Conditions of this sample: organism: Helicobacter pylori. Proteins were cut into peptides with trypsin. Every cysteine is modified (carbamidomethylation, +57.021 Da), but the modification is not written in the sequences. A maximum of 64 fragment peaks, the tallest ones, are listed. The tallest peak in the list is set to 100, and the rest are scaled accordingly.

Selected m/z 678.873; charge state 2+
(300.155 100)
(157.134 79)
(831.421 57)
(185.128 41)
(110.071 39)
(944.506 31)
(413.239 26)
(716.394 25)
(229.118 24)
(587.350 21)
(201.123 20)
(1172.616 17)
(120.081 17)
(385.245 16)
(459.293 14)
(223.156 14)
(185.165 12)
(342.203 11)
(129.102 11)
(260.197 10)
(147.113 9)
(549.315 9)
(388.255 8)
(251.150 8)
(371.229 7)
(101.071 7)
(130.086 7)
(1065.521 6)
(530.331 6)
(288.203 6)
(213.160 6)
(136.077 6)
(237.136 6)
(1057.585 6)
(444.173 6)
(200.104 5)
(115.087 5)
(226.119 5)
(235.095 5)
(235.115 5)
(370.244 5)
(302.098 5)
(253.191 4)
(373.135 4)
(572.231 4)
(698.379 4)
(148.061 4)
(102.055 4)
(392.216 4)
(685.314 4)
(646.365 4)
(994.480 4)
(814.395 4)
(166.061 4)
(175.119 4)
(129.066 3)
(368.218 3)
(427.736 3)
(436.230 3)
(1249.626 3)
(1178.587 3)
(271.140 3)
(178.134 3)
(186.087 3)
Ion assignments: 147.11: y1+ | 260.20: y2+ | 388.26: y3+ | 459.29: y4+ | 530.33: y5+ | 587.35: y6+ | 716.39: y7+ | 831.42: y8+ | 944.51: y9+ | 1057.59: y10+ | 1172.62: y11+ | 185.13: b2+ | 300.16: b3+ | 413.24: b4+ | 129.10: y1-H2O+ | 130.09: y1-NH3+ | 370.24: y3-H2O+ | 371.23: y3-NH3+ | 698.38: y7-H2O+ | 814.40: y8-NH3+ | 157.13: a2+ | 385.25: a4+ | 129.07: internal GA | 200.10: internal AQ | 201.12: internal ID-CO | 229.12: internal ID | 271.14: internal AAQ | 302.10: internal DEG | 342.20: internal IDL | 373.14: internal DEGA | 101.07: immonium Q | 102.06: immonium E
Possible peptides:
#1 AIDLIDEGAAQLK: 0.99
Modified residues: none | Monoisotopic mass: 1355.7296 Da | Cleavages seen: 11 of 12 | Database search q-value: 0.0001 | Protein: Chaperone protein ClpB (clpB, P71404) | Organism: Helicobacter pylori | Precursor neutral mass: 1355.731 Da